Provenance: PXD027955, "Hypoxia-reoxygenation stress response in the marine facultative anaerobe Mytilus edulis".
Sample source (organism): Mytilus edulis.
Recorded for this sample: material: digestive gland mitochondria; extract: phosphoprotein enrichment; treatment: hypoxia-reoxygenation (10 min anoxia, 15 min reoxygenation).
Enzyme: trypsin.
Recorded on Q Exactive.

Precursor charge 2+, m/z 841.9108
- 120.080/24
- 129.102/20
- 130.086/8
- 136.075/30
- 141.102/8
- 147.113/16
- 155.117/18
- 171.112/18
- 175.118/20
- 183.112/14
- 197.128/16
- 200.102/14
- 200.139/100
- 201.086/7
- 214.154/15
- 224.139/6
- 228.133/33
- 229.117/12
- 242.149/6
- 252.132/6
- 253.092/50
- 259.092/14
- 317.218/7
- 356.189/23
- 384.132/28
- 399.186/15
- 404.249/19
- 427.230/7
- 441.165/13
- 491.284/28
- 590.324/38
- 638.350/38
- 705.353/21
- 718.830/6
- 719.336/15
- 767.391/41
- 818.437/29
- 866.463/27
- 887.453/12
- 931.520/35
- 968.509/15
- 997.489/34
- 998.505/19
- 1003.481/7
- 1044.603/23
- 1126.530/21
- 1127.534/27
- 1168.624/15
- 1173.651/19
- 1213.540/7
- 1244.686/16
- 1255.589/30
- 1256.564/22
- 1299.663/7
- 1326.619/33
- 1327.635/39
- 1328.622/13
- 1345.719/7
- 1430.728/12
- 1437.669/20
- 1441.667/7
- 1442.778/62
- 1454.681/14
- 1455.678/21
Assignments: 147.11 (y1 +K) | 317.22 (y3 +GL) | 404.25 (y4 +S) | 491.28 (y5 +S) | 638.35 (y6 +F) | 767.39 (y7 +E) | 866.46 (y8 +V) | 997.49 (y9 +M) | 1126.53 (y10 +E) | 1255.59 (y11 +E) | 1326.62 (y12 +A) | 1454.68 (y13 +Q) | 228.13 (b2 +NI) | 356.19 (b3 +Q) | 427.23 (b4 +A) | 129.10 (y1-H2O) | 130.09 (y1-NH3) | 1437.67 (y13-NH3) | 718.83 (y13-H2O^2) | 719.34 (y13-NH3^2) | 200.14 (a2) | 171.11 (internal-GL) | 200.10 (internal-QA) | 201.09 (internal-AE) | 229.12 (internal-VE) | 259.09 (internal-EE) | 120.08 (Imm-F) | 1127.53 (y10 M+1) | 1455.68 (y13 M+1)
Potential peptides:
1. NIQAEEMVEFSSGLK at M+1, 0.90
Elemental formula: C72H116N18O26S; Bonds covered: 12 of 14; Neutral mass: 1681.807 Da (M+1 peak); Order taken from the database: N1-I2, G13-L14
Apparently also in the isolation window: QLPTAELLLDGTSAVR/2 at m/z 842.47, with 175.12 (y1) | 242.15 (b2) | 590.32 (y6) | 705.35 (y7) | 818.44 (y8) | 931.52 (y9) | 1044.60 (y10) | 1173.65 (y11) | 1244.69 (y12) | 1442.78 (y14)